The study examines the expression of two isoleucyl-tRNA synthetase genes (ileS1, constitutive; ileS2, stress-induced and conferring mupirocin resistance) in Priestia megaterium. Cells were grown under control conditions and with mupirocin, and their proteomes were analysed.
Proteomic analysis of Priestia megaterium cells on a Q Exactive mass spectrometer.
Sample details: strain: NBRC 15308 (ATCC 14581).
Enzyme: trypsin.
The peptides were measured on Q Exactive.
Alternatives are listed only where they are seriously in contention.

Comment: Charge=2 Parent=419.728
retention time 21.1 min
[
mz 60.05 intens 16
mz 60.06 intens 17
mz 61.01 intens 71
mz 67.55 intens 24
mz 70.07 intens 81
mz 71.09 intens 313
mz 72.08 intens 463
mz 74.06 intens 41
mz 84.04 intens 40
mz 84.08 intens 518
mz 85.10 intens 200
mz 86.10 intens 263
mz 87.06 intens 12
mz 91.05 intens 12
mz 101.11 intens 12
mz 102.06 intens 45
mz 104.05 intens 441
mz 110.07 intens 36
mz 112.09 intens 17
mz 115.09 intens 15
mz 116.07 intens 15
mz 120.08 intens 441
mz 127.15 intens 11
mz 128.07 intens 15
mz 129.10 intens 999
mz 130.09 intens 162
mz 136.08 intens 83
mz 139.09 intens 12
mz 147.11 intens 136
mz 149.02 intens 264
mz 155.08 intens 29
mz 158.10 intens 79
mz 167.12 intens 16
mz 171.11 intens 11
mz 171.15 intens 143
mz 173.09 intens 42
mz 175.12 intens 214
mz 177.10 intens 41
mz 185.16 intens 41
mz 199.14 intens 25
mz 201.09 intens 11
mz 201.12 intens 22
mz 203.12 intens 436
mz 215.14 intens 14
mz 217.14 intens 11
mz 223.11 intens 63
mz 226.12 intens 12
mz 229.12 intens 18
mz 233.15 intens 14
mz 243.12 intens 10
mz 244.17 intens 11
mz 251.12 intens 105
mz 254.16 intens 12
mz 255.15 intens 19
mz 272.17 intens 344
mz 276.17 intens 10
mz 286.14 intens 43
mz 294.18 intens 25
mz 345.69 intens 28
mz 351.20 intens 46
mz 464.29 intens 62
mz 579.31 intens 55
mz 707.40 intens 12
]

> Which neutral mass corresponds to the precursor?
837.441 Da, where the mass equals 2 times (m/z − 1.00728).

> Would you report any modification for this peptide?
None.

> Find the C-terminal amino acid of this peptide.
Residue: lysine (K).

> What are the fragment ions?
y1 +K 147.11, y2 +F 294.18, y3 +G 351.20, y4 +L 464.29, y5 +D 579.31, y6 +K 707.40, y1-H2O 129.10, y1-NH3 130.09, y2-H2O 276.17, y6-NH3++ 345.69, b2-NH3 243.12, int. DLG 286.14, imm(K-NH3) 84.08, imm(L/I) 86.10, imm(K) 101.11, imm(M) 104.05, imm(F) 120.08

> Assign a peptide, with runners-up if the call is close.
* MKDLGFK - very strong, 99%

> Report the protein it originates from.
DNA-directed RNA polymerase subunit beta' (rpoC, A0A0B6AHY8), residues 643 to 649.